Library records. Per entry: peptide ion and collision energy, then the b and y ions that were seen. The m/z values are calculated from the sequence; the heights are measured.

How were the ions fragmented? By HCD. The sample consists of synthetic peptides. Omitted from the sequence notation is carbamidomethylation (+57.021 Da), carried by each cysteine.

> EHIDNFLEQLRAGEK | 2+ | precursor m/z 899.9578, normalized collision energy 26
267.1088	1000 [b2]
380.1928	568 [b3]
404.2140	173 [y4]
495.2198	520 [b4]
560.3151	241 [y5]
710.3650	155 [y12^2]
766.9070	593 [y13^2]
801.4577	193 [y7]
826.9050	648 [b14^2]
835.4365	925 [y14^2]
869.4152	177 [b7]
930.5003	516 [y8]
1043.5844	471 [y9]
1190.6528	481 [y10]
1304.6957	506 [y11]
1419.7227	652 [y12]
1532.8068	229 [y13]

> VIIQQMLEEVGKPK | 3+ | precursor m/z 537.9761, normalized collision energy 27
147.1128	5 [y1]
213.1598	195 [b2]
244.1656	89 [y2]
264.6788	6 [y5^2]
326.2438	14 [b3]
329.2001	5 [y6^2]
372.2605	13 [y3]
393.7214	8 [y7^2]
429.2820	77 [y4]
450.2635	14 [y8^2]
454.3024	7 [b4]
515.7837	15 [y9^2]
528.3504	49 [y5]
579.8130	77 [y10^2]
582.3610	43 [b5]
643.8423	164 [y11^2]
657.3930	66 [y6]
700.3843	1000 [y12^2]
713.4014	48 [b6]
756.9263	161 [y13^2]
786.4356	89 [y7]
826.4855	10 [b7]
899.5197	51 [y8]
955.5281	9 [b8]
1030.5602	47 [y9]
1084.5707	10 [b9]
1158.6188	73 [y10]
1286.6772	5 [y11]

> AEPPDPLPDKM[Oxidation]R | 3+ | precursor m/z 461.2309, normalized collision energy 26
175.1190	4 [y1]
201.0870	176 [b2]
225.6283	7 [y3^2]
331.6682	58 [y5^2]
436.7366	178 [y7^2]
450.2493	23 [y3]
494.2500	37 [y8^2]
542.7764	224 [y9^2]
565.2762	13 [y4]
591.3028	1000 [y10^2]
662.3290	87 [y5]
775.4131	5 [y6]
872.4658	48 [y7]

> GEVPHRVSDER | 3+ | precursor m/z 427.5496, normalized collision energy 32
175.1190	45 [y1]
187.0713	243 [b2]
286.1397	24 [b3]
304.1616	392 [y2]
338.6799	5 [b6^2]
381.1987	20 [y6^2]
419.1885	5 [y3]
449.7281	100 [y7^2]
489.2436	16 [b9^2]
498.2545	1000 [y8^2]
506.2205	8 [y4]
547.7887	203 [y9^2]
605.2889	19 [y5]

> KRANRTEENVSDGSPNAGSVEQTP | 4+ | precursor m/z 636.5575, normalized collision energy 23
116.0706	798 [y1]
217.1183	215 [y2]
474.2195	29 [y4]
486.5746	33 [b13^3]
515.5853	149 [b14^3]
547.9362	57 [b15^3]
585.9505	222 [b16^3]
599.8180	73 [b10^2]
609.6295	397 [b17^3]
628.6367	75 [b18^3]
643.3340	29 [b11^2]
657.6473	74 [b19^3]
690.6702	42 [b20^3]
700.8475	126 [b12^2]
729.3582	137 [b13^2]
733.6843	204 [b21^3]
772.8742	1000 [b14^2]
776.3705	226 [b22^3]
810.0531	622 [b23^3]
878.4221	140 [b16^2]
913.9406	57 [b17^2]
985.9673	42 [b19^2]
1035.5016	68 [b20^2]
1100.0228	52 [b21^2]

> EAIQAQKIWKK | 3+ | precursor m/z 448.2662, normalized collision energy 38
147.1128	943 [y1]
201.0870	179 [b2]
275.2078	843 [y2]
351.7367	57 [y5^2]
415.7660	44 [y6^2]
451.2845	226 [y7^2]
461.2871	1000 [y3]
515.3138	113 [y8^2]
571.8558	52 [y9^2]
574.3712	627 [y4]
702.4661	478 [y5]
830.5247	154 [y6]
901.5618	309 [y7]
1029.6204	39 [y8]

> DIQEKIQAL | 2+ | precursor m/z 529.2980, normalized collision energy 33
132.1019	1000 [y1]
203.1390	719 [y2]
229.1183	570 [b2]
331.1976	135 [y3]
357.1768	237 [b3]
486.2195	181 [b4]
572.3766	353 [y5]
614.3144	97 [b5]
701.4192	537 [y6]
727.3985	302 [b6]
829.4778	641 [y7]
855.4570	259 [b7]
926.4942	76 [b8]

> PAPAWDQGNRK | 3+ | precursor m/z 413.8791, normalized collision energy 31
147.1128	399 [y1]
169.0972	618 [b2]
301.6721	64 [y5^2]
337.1870	82 [b4]
359.1855	74 [y6^2]
452.2252	202 [y7^2]
474.2783	269 [y4]
487.7438	165 [y8^2]
536.2701	1000 [y9^2]
571.7887	205 [y10^2]
602.3369	326 [y5]
717.3638	332 [y6]
903.4431	393 [y7]
974.4802	214 [y8]

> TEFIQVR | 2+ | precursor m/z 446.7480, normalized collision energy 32
175.1190	370 [y1]
231.0975	370 [b2]
274.1874	95 [y2]
378.1660	41 [b3]
402.2459	255 [y3]
515.3300	275 [y4]
662.3984	1000 [y5]
791.4410	98 [y6]

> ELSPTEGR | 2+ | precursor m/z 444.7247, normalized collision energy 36
175.1190	139 [y1]
231.6190	6 [y4^2]
232.1404	497 [y2]
243.1339	126 [b2]
280.1454	532 [y5^2]
323.6614	26 [y6^2]
361.1830	308 [y3]
462.2307	726 [y4]
559.2834	1000 [y5]
646.3155	762 [y6]
657.3090	6 [b6]
759.3995	30 [y7]

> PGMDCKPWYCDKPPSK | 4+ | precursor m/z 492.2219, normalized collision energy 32
147.1128	281 [y1]
155.0815	352 [b2]
214.6288	233 [y4^2]
234.1448	100 [y2]
278.6763	58 [y5^2]
286.1220	121 [b3]
331.1976	318 [y3]
345.1409	53 [b6^2]
401.1489	745 [b4]
416.2051	82 [y7^2]
426.5376	332 [y10^3]
428.2504	1000 [y4]
469.2359	39 [y11^3]
486.7069	54 [b8^2]
497.7368	76 [y8^2]
522.5795	354 [y12^3]
545.8966	78 [b13^3]
556.3453	178 [y5]
560.9218	52 [y13^3]
561.1796	145 [b5]
568.2386	84 [b9^2]
590.7764	153 [y9^2]
604.6020	96 [y14^3]
607.2582	133 [b15^3]
623.6091	241 [y15^3]
639.3028	807 [y10^2]
671.3723	139 [y6]
689.2745	159 [b6]
703.3503	80 [y11^2]
705.7674	127 [b11^2]
769.8149	47 [b12^2]
783.3656	86 [y12^2]
831.4029	186 [y7]
840.8791	214 [y13^2]
994.4662	161 [y8]
1180.5455	33 [y9]
1277.5983	55 [y10]

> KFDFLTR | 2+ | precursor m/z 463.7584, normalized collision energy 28
175.1190	68 [y1]
276.1666	111 [y2]
276.1707	111 [b2]
389.2507	64 [y3]
391.1976	71 [b3]
399.7109	9 [y6^2]
536.3191	268 [y4]
538.2660	10 [b4]
651.3461	688 [y5]
651.3501	688 [b5]
752.3978	11 [b6]
798.4145	1000 [y6]

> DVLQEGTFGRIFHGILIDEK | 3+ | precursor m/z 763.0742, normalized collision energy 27
147.1128	88 [y1]
215.1026	728 [b2]
276.1554	576 [y2]
328.1867	246 [b3]
391.1823	71 [y3]
456.2453	94 [b4]
462.7611	99 [y8^2]
504.2664	42 [y4]
536.2953	27 [y9^2]
552.2776	32 [b10^2]
585.2878	99 [b5]
617.3505	72 [y5]
699.3986	120 [y12^2]
730.4345	32 [y6]
743.3570	19 [b7]
750.8834	101 [b13^2]
772.9328	127 [y13^2]
779.3940	105 [b14^2]
787.4560	169 [y7]
823.4567	106 [y14^2]
835.9361	98 [b15^2]
851.9674	888 [y15^2]
890.4254	21 [b8]
892.4781	80 [b16^2]
916.4887	1000 [y16^2]
924.5149	109 [y8]
949.0201	68 [b17^2]
980.5180	845 [y17^2]
1006.5336	605 [b18^2]
1037.0601	614 [y18^2]
1071.0549	88 [b19^2]
1071.5834	104 [y9]
1086.5942	16 [y19^2]
1363.7004	58 [b12]
1557.7809	14 [b14]